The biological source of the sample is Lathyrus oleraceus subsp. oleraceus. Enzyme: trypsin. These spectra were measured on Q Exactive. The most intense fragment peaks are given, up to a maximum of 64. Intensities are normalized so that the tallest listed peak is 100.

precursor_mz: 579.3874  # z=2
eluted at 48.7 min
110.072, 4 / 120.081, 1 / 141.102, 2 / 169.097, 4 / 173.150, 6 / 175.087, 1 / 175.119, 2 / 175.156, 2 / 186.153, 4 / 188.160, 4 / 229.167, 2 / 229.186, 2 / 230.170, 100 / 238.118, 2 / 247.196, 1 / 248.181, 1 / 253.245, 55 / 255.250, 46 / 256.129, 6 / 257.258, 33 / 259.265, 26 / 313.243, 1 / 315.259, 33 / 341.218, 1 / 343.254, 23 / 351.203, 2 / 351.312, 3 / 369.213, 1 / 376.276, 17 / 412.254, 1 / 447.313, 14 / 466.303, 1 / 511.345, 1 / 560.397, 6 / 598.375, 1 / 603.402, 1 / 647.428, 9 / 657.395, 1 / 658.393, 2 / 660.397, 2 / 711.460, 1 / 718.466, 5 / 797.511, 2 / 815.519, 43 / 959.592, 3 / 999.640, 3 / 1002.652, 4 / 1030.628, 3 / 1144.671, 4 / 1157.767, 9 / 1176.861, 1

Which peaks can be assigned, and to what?
230.170 = intact tag | 238.118 = int PAS-H2O | 256.129 = int PAS | 315.259 = a1+ | 343.254 = b1+ | 369.213 = int PASL | 376.276 = y1+ | 447.313 = y2+ | 511.345 = b3+ | 560.397 = y3+ | 598.375 = b4+ | 647.428 = y4+ | 711.460 = b5+ | 718.466 = y5+ | 797.511 = y6-H2O+ | 815.519 = y6+ | 1157.767 = precursor+

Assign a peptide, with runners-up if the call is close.
  (tmt)-IPASLAK(tmt), 0.99

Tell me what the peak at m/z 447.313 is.
The peak at m/z 447.313 is assigned to y2+, which represents the last 2 residues (AK), charge 1+.